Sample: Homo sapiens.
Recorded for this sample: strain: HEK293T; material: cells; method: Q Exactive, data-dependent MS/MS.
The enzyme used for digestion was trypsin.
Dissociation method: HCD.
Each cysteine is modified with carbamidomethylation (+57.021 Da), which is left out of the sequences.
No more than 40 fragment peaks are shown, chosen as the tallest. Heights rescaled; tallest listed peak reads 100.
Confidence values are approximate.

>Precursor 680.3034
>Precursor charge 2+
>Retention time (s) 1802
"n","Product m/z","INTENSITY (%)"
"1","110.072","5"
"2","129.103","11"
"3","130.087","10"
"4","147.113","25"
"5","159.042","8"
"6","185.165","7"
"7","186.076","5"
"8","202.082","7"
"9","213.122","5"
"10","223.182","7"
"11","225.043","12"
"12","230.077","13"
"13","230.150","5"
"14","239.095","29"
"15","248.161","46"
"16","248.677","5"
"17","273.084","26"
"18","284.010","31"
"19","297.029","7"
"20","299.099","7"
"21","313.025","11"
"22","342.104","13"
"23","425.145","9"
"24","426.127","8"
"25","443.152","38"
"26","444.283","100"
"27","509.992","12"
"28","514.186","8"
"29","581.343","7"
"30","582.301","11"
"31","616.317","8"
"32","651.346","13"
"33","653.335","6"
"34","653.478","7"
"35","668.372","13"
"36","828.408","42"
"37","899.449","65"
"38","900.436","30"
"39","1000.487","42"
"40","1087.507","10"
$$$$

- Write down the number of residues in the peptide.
  12 amino acid residues.

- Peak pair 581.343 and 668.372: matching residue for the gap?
  They sit 87.029 apart, and that matches serine (S) (residue mass 87.032).

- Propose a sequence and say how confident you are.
  (+43.01)-DNSTACSHPVTK (99%)

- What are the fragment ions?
  110.07: imm. H
129.10: y1-H2O
130.09: y1-NH3
147.11: y1
159.04: b1
202.08: NS internal
230.15: y2-H2O
248.16: y2
273.08: b2
342.10: b3-H2O
443.15: b4-H2O
444.28: y4
514.19: b5-H2O
581.34: y5
651.35: y6-NH3
668.37: y6
828.41: y7
899.45: y8
1000.49: y9
1087.51: y10

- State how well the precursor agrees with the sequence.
  With a calculated m/z of 680.3015, the error comes to +2.8 ppm.

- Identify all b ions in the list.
  b1 and b2.

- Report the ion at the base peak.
  The ion y4 gives the peak at m/z 444.283; it corresponds to the last 4 residues (PVTK), charge 1+.